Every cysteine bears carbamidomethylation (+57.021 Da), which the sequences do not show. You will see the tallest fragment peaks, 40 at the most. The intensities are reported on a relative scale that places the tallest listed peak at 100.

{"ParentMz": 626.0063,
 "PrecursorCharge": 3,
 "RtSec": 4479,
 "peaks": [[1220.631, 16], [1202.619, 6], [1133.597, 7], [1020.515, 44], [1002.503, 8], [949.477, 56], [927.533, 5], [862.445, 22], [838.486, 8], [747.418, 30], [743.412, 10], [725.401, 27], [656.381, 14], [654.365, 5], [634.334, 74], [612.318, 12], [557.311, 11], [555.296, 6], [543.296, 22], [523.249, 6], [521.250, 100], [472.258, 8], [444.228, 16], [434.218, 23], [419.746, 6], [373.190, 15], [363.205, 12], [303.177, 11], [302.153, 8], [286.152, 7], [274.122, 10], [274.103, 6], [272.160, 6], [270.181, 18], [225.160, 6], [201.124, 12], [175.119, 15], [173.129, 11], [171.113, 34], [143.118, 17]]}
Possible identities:
1) VAVMAAISIASDLLSMQR (prob. 0.99)
Mods: none | Chemical formula: C80H142N22O25S2 | Precursor mass error: +0.7 ppm | Bonds covered: 15 of 17 | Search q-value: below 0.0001 | Residues the ladder does not order: V1-A2, M4-A5
Identified fragments:
521.250 y4+
634.334 y5+
949.477 y8+
1020.515 y9+
171.113 b2+
747.418 y6+
725.401 b8-H2O+
434.218 y3+
862.445 y7+
543.296 b6+
270.181 b3+
143.118 a2+
1220.631 y11+
373.190 int(AVMA)
175.119 y1+
656.381 b7+
201.124 int(IS)
173.129 int(IS-CO)
303.177 y2+
274.122 int(MAA)
743.412 b8+
1002.503 y9-H2O+
472.258 b5+
838.486 b9-H2O+
302.153 int(AVM)
1133.597 y10+
286.152 y2-NH3+
272.160 int(AIS)
274.103 int(ASD)
1202.619 y11-H2O+
927.533 b10+

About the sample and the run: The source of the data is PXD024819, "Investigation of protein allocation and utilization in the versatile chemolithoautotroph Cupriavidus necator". Sample source (organism): Cupriavidus necator H16. The sample: strain: H16 (DSM 428); genome: GCA_000009285.2; material: whole cells; setting: chemostat steady state; medium: minimal medium, ammonium limitation (fructose carbon source); dilution rate: 0.25 per hour. The digest was prepared with trypsin. Note that the data were acquired on Q Exactive HF with HCD fragmentation.